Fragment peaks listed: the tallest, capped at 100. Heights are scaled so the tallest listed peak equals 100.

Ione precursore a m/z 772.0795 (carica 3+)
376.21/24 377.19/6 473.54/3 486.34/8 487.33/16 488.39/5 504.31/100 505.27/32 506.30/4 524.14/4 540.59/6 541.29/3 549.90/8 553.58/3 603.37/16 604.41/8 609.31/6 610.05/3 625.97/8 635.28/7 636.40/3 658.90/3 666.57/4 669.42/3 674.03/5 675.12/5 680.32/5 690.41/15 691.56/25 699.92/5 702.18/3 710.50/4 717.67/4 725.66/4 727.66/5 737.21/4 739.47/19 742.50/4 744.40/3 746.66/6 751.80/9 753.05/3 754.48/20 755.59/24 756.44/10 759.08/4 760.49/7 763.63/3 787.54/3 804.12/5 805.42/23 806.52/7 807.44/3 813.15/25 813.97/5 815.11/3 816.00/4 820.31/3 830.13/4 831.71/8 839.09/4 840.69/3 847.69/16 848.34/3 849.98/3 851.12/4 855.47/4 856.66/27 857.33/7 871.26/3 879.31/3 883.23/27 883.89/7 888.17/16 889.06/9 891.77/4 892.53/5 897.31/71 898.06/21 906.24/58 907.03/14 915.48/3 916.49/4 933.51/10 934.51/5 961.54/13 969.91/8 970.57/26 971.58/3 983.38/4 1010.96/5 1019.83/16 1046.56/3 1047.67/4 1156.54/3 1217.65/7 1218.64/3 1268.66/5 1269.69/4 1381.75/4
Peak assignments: y1 at 376.21, y1 iso1 at 377.19, y2-H2O at 486.34, y2-NH3 at 487.33, y2-NH3 iso1 at 488.39, y2 at 504.31, y2 iso1 at 505.27, y3 at 603.37, y3 iso1 at 604.41, y4 at 690.41, b13²⁺ at 691.56, b14²⁺ at 755.59, y5 at 805.42, y5 iso1 at 806.52, b15²⁺ at 813.15, b8 at 855.47, b16²⁺ at 856.66, y14²⁺ at 883.23, b17-H2O²⁺ or b17-NH3²⁺ at 897.31, b17²⁺ at 906.24, y6-H2O at 915.48, y6-NH3 at 916.49, y6 at 933.51, y6 iso1 at 934.51, b18²⁺ at 969.91, b9 at 983.38, y17²⁺ at 1019.83, y7 at 1046.56, b12 at 1268.66, b12 iso1 at 1269.69, b13 at 1381.75
Rank 1: LYSGEPHAQATLLQDSVQK(+229.16) 0.99
Modifications: a TMT 6/10/11-plex tag on K19; Calculated mass: 2313.2168 Da; Precursor mass error: -0.0 ppm; Protein: NAC-alpha domain-containing protein 1 (NACAD, O15069); Residues: 404-422; Measured neutral mass: 2313.217 Da

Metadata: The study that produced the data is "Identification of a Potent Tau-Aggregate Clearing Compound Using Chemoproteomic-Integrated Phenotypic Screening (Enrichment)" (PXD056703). The sample under study is from Homo sapiens. Conditions of this sample: strain: SH-SY5Y; material: cell lysate; extract: streptavidin enrichment of probe-labelled proteins. The enzyme used for digestion was trypsin. Mass spectrometer: Orbitrap Fusion Lumos. Fragmentation method: CID. Fragment masses are of low resolution, good to about 0.5 m/z.